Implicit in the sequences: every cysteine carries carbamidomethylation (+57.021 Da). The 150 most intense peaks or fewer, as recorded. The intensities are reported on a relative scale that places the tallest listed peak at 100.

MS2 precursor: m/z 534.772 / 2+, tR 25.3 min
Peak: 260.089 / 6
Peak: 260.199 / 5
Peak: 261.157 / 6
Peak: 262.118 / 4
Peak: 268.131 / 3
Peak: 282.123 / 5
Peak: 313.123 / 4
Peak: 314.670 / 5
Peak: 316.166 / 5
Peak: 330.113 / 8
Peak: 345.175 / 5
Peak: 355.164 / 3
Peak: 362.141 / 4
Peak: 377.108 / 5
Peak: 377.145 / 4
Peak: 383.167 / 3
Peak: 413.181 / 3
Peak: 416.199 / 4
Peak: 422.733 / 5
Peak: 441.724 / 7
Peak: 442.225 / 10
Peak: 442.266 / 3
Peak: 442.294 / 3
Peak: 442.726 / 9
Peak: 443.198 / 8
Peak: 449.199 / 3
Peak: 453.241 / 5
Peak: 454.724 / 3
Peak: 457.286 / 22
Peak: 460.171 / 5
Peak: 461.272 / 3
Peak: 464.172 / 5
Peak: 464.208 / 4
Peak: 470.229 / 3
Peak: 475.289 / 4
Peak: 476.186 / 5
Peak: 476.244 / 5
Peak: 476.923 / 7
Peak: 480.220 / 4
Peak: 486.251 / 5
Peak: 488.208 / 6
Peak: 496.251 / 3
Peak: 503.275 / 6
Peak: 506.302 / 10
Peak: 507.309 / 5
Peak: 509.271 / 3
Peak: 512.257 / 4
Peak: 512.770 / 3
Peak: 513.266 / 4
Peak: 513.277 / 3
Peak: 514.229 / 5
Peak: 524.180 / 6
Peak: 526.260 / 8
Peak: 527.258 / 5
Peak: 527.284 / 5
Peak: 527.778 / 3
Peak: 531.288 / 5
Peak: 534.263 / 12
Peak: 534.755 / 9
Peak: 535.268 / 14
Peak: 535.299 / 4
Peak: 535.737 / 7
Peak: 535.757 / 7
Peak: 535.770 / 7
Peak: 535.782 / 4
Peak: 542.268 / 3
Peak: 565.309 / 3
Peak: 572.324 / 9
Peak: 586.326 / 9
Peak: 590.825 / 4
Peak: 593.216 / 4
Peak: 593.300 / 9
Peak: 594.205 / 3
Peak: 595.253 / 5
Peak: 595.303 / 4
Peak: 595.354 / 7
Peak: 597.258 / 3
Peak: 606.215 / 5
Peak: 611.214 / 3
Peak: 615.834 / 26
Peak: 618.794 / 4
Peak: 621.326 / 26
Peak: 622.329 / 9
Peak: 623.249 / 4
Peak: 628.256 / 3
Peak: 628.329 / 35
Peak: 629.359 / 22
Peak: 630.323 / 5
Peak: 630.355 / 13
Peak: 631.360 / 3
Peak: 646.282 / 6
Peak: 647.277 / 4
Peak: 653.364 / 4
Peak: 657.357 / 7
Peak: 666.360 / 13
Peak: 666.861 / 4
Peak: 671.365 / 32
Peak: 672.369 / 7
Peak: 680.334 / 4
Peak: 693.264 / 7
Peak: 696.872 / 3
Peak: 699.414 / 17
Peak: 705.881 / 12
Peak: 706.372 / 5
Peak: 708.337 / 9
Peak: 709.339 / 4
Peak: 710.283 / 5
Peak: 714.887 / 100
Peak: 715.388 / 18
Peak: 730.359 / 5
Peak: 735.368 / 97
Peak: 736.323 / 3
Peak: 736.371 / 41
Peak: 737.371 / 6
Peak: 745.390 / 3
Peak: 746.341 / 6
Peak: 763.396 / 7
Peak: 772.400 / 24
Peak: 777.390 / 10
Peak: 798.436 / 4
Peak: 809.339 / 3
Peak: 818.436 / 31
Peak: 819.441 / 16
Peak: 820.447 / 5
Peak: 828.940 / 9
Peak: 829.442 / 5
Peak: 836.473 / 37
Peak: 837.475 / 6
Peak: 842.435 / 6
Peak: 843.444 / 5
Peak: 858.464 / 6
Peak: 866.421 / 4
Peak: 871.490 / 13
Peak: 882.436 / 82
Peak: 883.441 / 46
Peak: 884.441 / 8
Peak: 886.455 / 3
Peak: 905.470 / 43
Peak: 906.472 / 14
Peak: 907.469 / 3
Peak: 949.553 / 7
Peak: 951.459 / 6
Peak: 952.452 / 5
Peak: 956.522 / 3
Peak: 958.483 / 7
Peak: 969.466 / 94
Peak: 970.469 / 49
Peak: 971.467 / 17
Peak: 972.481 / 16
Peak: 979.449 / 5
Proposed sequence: VSFNDM[+15.9949]VIK (prob. 0.99)
Modifications: oxidation on M6 | Formula: C47H77N11O15S | Share of listed intensity explained: 42% | Backbone bonds with an ion: 7 of 8 | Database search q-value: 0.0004 | Residues whose order the peaks leave open: I8-K9
Annotated peaks: 260.199 is y2; 316.166 is b3-18; 377.145 is int. FND; 441.724 is y7^2; 506.302 is y4; 507.309 is y4 isotope; 524.180 is int. FNDM[+15.9949]; 526.260 is parent-17^2; 621.326 is y5; 622.329 is y5 isotope; 646.282 is b6-64; 693.264 is b6-17; 710.283 is b6; 735.368 is y6; 736.371 is y6 isotope; 737.371 is y6 2nd isotope; 809.339 is b7; 818.436 is y7-64; 819.441 is y7-64 isotope; 820.447 is y7-64 2nd isotope; 882.436 is y7; 883.441 is y7 isotope; 884.441 is y7 2nd isotope; 905.470 is y8-64; 906.472 is y8-64 isotope; 907.469 is y8-64 2nd isotope; 951.459 is y8-18; 969.466 is y8; 970.469 is y8 isotope; 971.467 is y8 2nd isotope

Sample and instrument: The biological material was derived from Flavobacterium sp. F52. Sample details: material: whole cells; medium: minimal A medium with glucose. Proteins were subjected to digestion with trypsin. Tandem mass spectra were obtained on Orbitrap Fusion.